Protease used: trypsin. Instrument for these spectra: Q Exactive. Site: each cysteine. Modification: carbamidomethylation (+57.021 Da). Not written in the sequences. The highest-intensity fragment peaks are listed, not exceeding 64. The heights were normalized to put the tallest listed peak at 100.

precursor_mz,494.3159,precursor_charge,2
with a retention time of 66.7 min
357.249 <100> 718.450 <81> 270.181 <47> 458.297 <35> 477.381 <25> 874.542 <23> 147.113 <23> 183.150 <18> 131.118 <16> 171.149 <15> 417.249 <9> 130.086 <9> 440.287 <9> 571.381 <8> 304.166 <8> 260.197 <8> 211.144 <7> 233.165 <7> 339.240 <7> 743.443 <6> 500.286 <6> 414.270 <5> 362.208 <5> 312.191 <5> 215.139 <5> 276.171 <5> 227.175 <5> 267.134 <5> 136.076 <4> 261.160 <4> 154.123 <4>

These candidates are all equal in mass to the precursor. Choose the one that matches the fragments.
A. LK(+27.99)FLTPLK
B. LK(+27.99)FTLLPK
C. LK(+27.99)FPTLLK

A = LK(+27.99)FLTPLK. In terms of matched b and y ions, the counts are 9 for A, 7 for B and 7 for C.

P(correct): 90%
Assignments: 130.09 y1-NH3 | 147.11 y1 | 183.15 PL-CO internal | 211.14 PL internal | 215.14 LT internal | 233.17 FL-CO internal | 260.20 y2 | 261.16 FL internal | 270.18 b2 | 276.17 K(+27.99)F-CO internal | 304.17 K(+27.99)F internal | 312.19 LTP internal | 339.24 y3-H2O | 357.25 y3 | 362.21 FLT internal | 417.25 b3 | 440.29 y4-H2O | 458.30 y4 | 571.38 y5 | 718.45 y6 | 874.54 y7